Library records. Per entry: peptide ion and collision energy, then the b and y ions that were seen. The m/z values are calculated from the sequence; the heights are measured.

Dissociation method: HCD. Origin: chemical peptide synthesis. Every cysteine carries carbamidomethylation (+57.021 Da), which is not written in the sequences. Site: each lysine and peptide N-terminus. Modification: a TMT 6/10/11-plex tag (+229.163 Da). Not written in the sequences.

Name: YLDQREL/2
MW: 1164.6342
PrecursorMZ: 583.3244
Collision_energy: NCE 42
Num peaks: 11
132.102 7 y1
393.234 52 b1
417.246 4 y3
453.256 13 b5²⁺
506.318 22 b2
517.777 5 b6²⁺
545.304 99 y4
621.345 100 b3
660.331 7 y5
749.403 12 b4
773.415 7 y6

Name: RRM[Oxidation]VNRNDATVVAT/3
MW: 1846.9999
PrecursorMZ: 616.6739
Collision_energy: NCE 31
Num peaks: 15
120.066 100 y1
191.103 92 y2
271.690 12 b2²⁺
290.171 8 y3
386.271 4 b1
490.287 8 y5
529.814 12 b6²⁺
561.324 8 y6
586.835 8 b7²⁺
644.349 75 b8²⁺
679.867 4 b9²⁺
730.391 8 b10²⁺
779.925 92 b11²⁺
829.460 75 b12²⁺
864.978 50 b13²⁺

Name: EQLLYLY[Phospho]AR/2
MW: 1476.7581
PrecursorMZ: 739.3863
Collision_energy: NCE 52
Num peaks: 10
175.119 58 y1
246.156 13 y2
359.213 61 b1
487.271 100 b2
489.186 6 y3
600.355 66 b3
602.270 6 y4
713.440 29 b4
765.333 3 y5
876.503 3 b5

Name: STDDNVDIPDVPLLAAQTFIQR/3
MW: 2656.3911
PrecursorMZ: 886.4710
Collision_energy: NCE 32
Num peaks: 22
175.119 10 y1
303.178 5 y2
416.262 3 y3
533.277 7 b3
563.330 7 y4
629.369 11 y11²⁺
648.304 10 b4
664.378 8 y5
762.347 20 b5
792.436 14 y6
861.415 10 b6
863.473 27 y7
934.510 33 y8
976.442 100 b7
1047.595 19 y9
1089.526 76 b8
1160.679 7 y10
1257.731 65 y11
1301.606 13 b10
1356.800 7 y12
1400.674 19 b11
1568.880 14 y14

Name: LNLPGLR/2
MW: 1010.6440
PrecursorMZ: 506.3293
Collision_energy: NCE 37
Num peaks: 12
175.119 100 y1
288.203 2 y2
343.254 22 b1
345.224 2 y3
442.277 24 y4
457.297 46 b2
555.361 8 y5
570.381 47 b3
667.434 1 b4
669.404 15 y6
724.456 30 b5
837.540 10 b6

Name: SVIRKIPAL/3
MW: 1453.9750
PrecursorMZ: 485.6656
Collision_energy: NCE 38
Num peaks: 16
132.102 6 y1
203.139 8 y2
300.192 59 y3
317.202 11 b1
343.232 16 b4²⁺
413.276 5 y4
416.271 41 b2
463.821 5 y6²⁺
520.363 6 y7²⁺
521.860 3 b5²⁺
529.355 14 b3
569.897 100 y8²⁺
578.403 3 b6²⁺
626.929 3 b7²⁺
685.456 5 b4
770.534 3 y5

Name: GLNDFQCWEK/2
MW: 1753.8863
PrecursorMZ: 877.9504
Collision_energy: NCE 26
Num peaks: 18
287.192 11 b1
376.276 54 y1
400.276 20 b2
505.318 19 y2
514.319 14 b3
629.346 100 b4
691.398 21 y3
776.414 14 b5
851.428 27 y4
904.473 23 b6
979.487 15 y5
1064.503 16 b7
1126.555 78 y6
1241.582 11 y7
1250.583 10 b8
1355.625 19 y8
1379.625 30 b9
1468.709 7 y9